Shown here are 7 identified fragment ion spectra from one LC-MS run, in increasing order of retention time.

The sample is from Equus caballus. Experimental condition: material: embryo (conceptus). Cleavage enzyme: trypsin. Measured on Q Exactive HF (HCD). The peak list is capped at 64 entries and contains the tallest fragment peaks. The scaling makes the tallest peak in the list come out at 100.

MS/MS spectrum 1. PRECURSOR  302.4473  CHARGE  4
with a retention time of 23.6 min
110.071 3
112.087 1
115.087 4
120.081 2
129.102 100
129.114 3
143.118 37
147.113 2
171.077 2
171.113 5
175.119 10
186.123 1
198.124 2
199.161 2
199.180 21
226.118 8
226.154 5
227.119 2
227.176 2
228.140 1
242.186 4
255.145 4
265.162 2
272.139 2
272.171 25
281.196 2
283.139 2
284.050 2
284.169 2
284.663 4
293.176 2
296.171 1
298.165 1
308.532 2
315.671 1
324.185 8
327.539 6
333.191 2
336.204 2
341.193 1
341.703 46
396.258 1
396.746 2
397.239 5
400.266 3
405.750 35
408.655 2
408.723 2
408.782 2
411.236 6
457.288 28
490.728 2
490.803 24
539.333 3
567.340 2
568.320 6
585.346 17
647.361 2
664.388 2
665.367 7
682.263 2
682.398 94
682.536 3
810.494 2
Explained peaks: {"immonium R-NH3": 112.087, "immonium R": 129.114, "int IG-CO": 143.118, "int IG": 171.113, "y1": 175.119, "int GK": 186.123, "int PQ-CO": 198.124, "a2": 199.180, "int PQ": 226.118, "int KP": 226.154, "b2": 227.176, "y6+++": 228.140, "int LK": 242.186, "y2-NH3": 255.145, "y2": 272.171, "int PQG": 283.139, "y5-NH3++": 284.663, "y5++": 293.176, "y8+++": 308.532, "y9+++": 327.539, "y6-NH3++": 333.191, "y6++": 341.703, "int GLKP": 396.258, "y7-NH3++": 397.239, "y3": 400.266, "y7++": 405.750, "int KPQG": 411.236, "y4": 457.288, "y9++": 490.803, "y5-NH3": 568.320, "y5": 585.346, "y6-NH3": 665.367, "y6": 682.398, "y7": 810.494}
Possible identities: {"IIGLKPQGKPR": "firm, 99%"}
Calculated monoisotopic mass: 1205.7608 Da
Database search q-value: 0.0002

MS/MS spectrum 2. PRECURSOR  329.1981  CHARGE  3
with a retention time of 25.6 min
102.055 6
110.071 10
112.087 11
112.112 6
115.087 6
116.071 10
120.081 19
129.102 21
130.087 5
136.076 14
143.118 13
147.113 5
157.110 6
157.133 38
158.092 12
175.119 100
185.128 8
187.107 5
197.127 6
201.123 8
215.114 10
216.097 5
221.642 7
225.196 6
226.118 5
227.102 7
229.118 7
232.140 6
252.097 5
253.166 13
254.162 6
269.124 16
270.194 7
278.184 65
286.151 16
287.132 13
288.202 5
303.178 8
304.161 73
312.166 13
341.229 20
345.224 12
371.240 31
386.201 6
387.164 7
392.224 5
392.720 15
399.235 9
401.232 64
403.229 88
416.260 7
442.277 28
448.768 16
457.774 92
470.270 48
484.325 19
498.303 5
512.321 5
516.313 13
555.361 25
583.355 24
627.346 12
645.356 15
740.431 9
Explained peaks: {"immonium E": 102.055, "immonium R-NH3": 112.087, "y1-H2O": 157.110, "a2": 157.133, "y1-NH3": 158.092, "y1": 175.119, "b2": 185.128, "int VE-CO": 201.123, "int VE": 229.118, "int LR": 270.194, "y2-H2O": 286.151, "y2-NH3": 287.132, "y2": 304.161, "b3": 341.229, "y3-NH3": 386.201, "y6-H2O++": 392.224, "y6-NH3++": 392.720, "int LRE": 399.235, "y6++": 401.232, "y3": 403.229, "a4": 442.277, "y7-H2O++": 448.768, "y7++": 457.774, "b4": 470.270, "y4-H2O": 498.303, "int LREI": 512.321, "y4": 516.313, "a5": 555.361, "b5": 583.355, "y5-H2O": 627.346, "y5": 645.356}
Possible identities: {"ALREIVER": "firm, 99%"}
Calculated monoisotopic mass: 984.5716 Da
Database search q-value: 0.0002

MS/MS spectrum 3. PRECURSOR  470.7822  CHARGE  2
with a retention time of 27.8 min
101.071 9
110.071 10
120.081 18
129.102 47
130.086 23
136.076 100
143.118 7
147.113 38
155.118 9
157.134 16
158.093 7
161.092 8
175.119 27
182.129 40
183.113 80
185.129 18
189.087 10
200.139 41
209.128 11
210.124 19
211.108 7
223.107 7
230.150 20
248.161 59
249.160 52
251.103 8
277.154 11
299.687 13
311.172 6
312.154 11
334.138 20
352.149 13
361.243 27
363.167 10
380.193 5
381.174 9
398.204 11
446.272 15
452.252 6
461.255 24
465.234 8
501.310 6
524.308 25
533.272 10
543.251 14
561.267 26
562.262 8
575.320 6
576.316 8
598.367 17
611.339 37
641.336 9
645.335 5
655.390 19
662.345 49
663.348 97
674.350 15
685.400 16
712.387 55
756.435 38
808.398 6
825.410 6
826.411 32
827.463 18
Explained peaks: {"a2": 157.134, "y1-NH3": 158.093, "y1": 175.119, "b2": 185.129, "y5++": 299.687, "y4": 501.310, "y5": 598.367, "y6": 655.390, "y7": 756.435}
Possible identities: {"IATGPNIVR": "good, 90%"}
Calculated monoisotopic mass: 939.5502 Da
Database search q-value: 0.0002

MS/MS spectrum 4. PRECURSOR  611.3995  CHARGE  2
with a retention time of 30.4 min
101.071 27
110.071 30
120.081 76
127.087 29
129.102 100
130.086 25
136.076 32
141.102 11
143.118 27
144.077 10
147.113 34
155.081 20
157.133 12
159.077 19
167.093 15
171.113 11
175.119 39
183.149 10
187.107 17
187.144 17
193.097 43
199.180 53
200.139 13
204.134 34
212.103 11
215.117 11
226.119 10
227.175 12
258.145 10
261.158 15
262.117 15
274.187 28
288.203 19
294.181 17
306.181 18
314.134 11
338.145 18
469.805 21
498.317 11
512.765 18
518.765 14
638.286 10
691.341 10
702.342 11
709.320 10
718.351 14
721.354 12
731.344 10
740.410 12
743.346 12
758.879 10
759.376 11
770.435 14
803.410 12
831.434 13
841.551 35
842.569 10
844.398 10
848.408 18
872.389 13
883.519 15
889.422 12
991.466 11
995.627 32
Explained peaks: {"y1-H2O": 129.102, "y1-NH3": 130.086, "y1": 147.113, "a2": 199.180, "b2": 227.175, "y9++": 469.805, "y10++": 498.317, "y8": 841.551, "y10": 995.627}
Possible identities: {"LIGPPSAIVVKK": "good, 90%"}
Calculated monoisotopic mass: 1220.7856 Da
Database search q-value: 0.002

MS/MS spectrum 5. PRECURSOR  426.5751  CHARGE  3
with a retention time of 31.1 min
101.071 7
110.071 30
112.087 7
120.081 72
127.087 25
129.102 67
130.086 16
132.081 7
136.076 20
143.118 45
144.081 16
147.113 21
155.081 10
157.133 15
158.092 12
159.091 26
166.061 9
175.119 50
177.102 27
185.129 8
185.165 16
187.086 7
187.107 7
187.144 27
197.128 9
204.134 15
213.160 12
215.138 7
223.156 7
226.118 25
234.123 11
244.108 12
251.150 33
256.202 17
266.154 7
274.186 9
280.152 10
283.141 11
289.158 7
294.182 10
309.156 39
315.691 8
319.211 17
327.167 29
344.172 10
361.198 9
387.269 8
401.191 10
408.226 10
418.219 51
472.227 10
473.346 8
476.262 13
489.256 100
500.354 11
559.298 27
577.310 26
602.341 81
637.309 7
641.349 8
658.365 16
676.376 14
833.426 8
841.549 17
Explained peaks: {"immonium Q": 101.071, "immonium H": 110.071, "immonium R-NH3": 112.087, "int IA-CO": 157.133, "y1-NH3": 158.092, "immonium W": 159.091, "y1": 175.119, "int IA": 185.129, "int VI-CO": 185.165, "int VI": 213.160, "a2": 223.156, "int PQ": 226.118, "int GW": 244.108, "b2": 251.150, "b5-H2O++": 280.152, "b5++": 289.158, "int PQT-H2O": 309.156, "int PQT": 327.167, "y2-NH3": 344.172, "y2": 361.198, "y3-NH3": 401.191, "y3": 418.219, "y4-NH3": 472.227, "b4": 476.262, "y4": 489.256, "b5-H2O": 559.298, "b5": 577.310, "y5": 602.341, "b6-H2O": 658.365, "b6": 676.376}
Possible identities: {"IHPQTVIAGWR": "firm, 99%"}
Calculated monoisotopic mass: 1276.7040 Da
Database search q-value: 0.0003

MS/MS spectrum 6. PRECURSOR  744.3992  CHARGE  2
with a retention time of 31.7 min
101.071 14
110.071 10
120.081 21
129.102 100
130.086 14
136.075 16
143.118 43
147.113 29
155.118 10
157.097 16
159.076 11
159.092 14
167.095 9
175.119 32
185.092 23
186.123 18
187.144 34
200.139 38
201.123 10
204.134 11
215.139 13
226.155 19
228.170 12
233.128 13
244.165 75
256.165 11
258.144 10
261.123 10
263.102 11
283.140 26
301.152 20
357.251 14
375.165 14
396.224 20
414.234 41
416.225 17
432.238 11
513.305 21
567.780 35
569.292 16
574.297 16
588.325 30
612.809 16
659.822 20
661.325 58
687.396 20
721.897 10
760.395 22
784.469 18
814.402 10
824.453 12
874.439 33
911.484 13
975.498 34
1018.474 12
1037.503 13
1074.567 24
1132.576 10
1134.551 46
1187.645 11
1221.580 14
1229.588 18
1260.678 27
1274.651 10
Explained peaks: {"y1-H2O": 129.102, "y1-NH3": 130.086, "y1": 147.113, "y2-H2O": 226.155, "y2": 244.165, "b3-H2O": 283.140, "b3": 301.152, "y3": 357.251, "b4-H2O": 396.224, "b4": 414.234, "b5": 513.305, "y9": 975.498, "b10": 1018.474, "y10": 1074.567, "y11": 1187.645}
Possible identities: {"DGKLVSESSDILPK": "firm, 99%"}
Calculated monoisotopic mass: 1486.7879 Da
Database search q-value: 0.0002
Another precursor seems to contribute: FDSPESHVGVAWR/2 at m/z 743.86, with y1 175.119, b2 263.102, y3 432.238, y5 588.325, y6 687.396, y7 824.453, y8 911.484

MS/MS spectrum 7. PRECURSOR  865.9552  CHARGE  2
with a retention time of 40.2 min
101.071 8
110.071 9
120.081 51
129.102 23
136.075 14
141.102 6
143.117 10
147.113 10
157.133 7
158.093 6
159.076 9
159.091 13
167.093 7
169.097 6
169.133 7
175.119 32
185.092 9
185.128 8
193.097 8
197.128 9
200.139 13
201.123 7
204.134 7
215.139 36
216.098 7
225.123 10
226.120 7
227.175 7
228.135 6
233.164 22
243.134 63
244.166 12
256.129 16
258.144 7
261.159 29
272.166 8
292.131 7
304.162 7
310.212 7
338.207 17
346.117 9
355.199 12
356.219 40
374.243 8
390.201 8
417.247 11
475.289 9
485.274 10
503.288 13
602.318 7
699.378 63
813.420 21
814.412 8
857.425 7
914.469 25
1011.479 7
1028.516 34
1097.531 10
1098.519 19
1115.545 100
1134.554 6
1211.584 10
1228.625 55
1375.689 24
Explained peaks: {"immonium Q": 101.071, "immonium F": 120.081, "y1-NH3": 158.093, "y1": 175.119, "int LS": 201.123, "a2": 215.139, "int NT": 216.098, "b2-H2O": 225.123, "int LL": 227.175, "int LF-CO": 233.164, "b2": 243.134, "int LF": 261.159, "y2": 304.162, "b3-H2O": 338.207, "b3": 356.219, "int LLF": 374.243, "y3": 417.247, "a4": 475.289, "b4-H2O": 485.274, "b4": 503.288, "y5": 602.318, "y6": 699.378, "y7": 813.420, "y8": 914.469, "y9-NH3": 1011.479, "y9": 1028.516, "y10-H2O": 1097.531, "y10-NH3": 1098.519, "y10": 1115.545, "y11": 1228.625, "y12": 1375.689}
Possible identities: {"ELLFLSNTNPGQLER": "firm, 99%"}
Calculated monoisotopic mass: 1729.8999 Da
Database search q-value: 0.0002